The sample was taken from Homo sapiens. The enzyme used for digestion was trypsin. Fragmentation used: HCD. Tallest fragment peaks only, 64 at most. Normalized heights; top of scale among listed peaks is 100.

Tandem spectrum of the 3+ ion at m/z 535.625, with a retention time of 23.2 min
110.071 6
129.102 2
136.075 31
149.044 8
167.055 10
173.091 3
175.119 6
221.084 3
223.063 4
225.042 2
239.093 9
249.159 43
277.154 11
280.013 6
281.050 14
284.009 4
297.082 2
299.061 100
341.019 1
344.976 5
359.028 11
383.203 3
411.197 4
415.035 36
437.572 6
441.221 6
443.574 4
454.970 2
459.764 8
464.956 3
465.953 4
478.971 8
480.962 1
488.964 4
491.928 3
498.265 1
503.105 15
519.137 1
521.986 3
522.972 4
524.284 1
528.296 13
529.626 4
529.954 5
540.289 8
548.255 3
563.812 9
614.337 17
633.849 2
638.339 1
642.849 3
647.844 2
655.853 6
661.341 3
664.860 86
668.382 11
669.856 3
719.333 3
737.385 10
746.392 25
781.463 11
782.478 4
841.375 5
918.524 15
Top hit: LYTTAHHLKVHER [firm, 99%]
Modified residues: none
Matched intensity: 53%
Bonds covered: 11 of 12
Order not shown by the fragments: H11-E12
Assigned peaks:
mz,ion
664.860,y11^2+
249.159,a2
136.075,immonium Y
746.392,y12^2+
614.337,y10^2+
918.524,y7
528.296,y8^2+
781.463,y6
668.382,y5
277.154,b2
737.385,y12-H2O^2+
563.812,y9^2+
540.289,y4
459.764,y7^2+
175.119,y1
441.221,y3
110.071,immonium H
655.853,y11-H2O^2+
529.954,precursor-NH3^3+
443.574,y11^3+
529.626,precursor-H2O^3+
411.197,int(TTAH)
173.091,int(TA)
642.849,b11-NH3^2+
524.284,b9-H2O^2+